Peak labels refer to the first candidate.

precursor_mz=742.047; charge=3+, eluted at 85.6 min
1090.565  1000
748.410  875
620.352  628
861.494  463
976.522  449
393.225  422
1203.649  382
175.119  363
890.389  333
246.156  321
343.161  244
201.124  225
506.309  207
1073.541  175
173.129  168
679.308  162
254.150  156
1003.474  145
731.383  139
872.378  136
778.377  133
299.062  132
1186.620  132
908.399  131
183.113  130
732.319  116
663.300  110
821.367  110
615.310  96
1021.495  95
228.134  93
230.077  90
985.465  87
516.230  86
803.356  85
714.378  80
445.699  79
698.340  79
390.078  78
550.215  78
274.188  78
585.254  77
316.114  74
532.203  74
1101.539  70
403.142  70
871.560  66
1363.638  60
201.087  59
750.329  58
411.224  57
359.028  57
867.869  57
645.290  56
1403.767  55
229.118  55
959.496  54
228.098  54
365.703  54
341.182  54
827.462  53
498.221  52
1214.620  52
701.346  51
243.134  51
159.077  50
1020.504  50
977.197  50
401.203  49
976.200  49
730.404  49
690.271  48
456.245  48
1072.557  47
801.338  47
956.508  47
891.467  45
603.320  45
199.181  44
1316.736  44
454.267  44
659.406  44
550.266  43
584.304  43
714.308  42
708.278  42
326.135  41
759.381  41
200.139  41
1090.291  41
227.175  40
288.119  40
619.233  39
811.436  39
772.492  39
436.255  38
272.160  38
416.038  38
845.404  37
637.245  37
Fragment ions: 159.077 -> int SA | 173.129 -> a2+ | 175.119 -> y1+ | 183.113 -> b2-H2O+ | 199.181 -> int IL-CO | 200.139 -> int LN-CO | 201.087 -> int AE | 201.124 -> b2+ | 227.175 -> int IL | 228.134 -> int LN | 229.118 -> int DL | 230.077 -> int ND | 246.156 -> y2+ | 254.150 -> b3-H2O+ | 272.160 -> b3+ | 288.119 -> int SAE | 316.114 -> int AED | 343.161 -> int LND | 393.225 -> y3+ | 401.203 -> b4+ | 456.245 -> int ILND | 498.221 -> b5-H2O+ | 506.309 -> y4+ | 516.230 -> b5+ | 603.320 -> y5-NH3+ | 620.352 -> y5+ | 645.290 -> b6-H2O+ | 663.300 -> b6+ | 731.383 -> y6-NH3+ | 732.319 -> b7-H2O+ | 748.410 -> y6+ | 750.329 -> b7+ | 803.356 -> b8-H2O+ | 821.367 -> b8+ | 861.494 -> y7+ | 890.389 -> b9-H2O+ | 908.399 -> b9+ | 959.496 -> y8-NH3+ | 976.522 -> y8+ | 1003.474 -> b10-H2O+ | 1072.557 -> y9-H2O+ | 1073.541 -> y9-NH3+ | 1090.565 -> y9+ | 1186.620 -> y10-NH3+ | 1203.649 -> y10+ | 1316.736 -> y11+ | 1363.638 -> b13+ | 1403.767 -> y12+
First choice: LSAEDFSASILNDLQNLFAR
Reliability: 99%
Next best: none
Elemental formula: C98H154N26O33; Monoisotopic mass: 2223.1172 Da; Share of listed intensity explained: 73%; Backbone bonds with an ion: 18 of 19; Protein: Beta protein (H16_A0011, Q0KFQ8); Taxon: Cupriavidus necator

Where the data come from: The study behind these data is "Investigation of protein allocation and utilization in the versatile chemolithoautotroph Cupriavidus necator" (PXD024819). The sample originates from Cupriavidus necator H16. Conditions of this sample: strain: H16 (DSM 428); genome: GCA_000009285.2; material: whole cells; setting: chemostat steady state; medium: minimal medium, ammonium limitation (fructose carbon source); dilution rate: 0.25 per hour. The protein sample was treated with trypsin for digestion. For these measurements the instrument was Q Exactive HF and fragmentation was done by HCD.